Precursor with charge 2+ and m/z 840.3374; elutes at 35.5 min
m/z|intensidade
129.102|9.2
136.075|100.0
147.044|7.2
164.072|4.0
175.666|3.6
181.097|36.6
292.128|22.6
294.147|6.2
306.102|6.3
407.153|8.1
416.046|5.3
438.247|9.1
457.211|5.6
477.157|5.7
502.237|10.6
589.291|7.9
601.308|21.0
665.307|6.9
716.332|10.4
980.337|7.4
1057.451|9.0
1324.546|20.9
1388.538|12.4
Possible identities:
* YQDSENYDYHAM(ox)K: 99%
Elemental formula: C72H98N18O27S
Precursor error: +2.0 ppm
Matched intensity: 75%
Bonds covered: 6 of 12
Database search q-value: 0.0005
Species: Mytilus edulis
Residues the ladder does not order: Y1-Q2, S4-E5, N6-D8, H10-A11, M12-K13
Fragment annotation:
129.102	y1-H2O
136.075	imm(Y)
292.128	b2
294.147	y2
407.153	b3
438.247	y4-CH4SO
477.157	b4-NH3
502.237	y4
601.308	y5-CH4SO
665.307	y5
716.332	y6-CH4SO
1057.451	y8
1324.546	y11-CH4SO
1388.538	y11

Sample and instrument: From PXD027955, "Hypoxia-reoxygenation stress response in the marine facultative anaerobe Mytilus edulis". The origin of the sample is Mytilus edulis. The study tests how isolated mitochondria of the blue mussel respond to acute hypoxia-reoxygenation stress (10 min anoxia then 15 min reoxygenation) compared with normoxic controls. Enriched mitochondrial phosphoproteins were analysed by label-free LC-MS/MS in five biological replicates per condition. Conditions of this sample: material: digestive gland mitochondria; extract: phosphoprotein enrichment; treatment: hypoxia-reoxygenation (10 min anoxia, 15 min reoxygenation). Digestion: trypsin. Instrument: Q Exactive.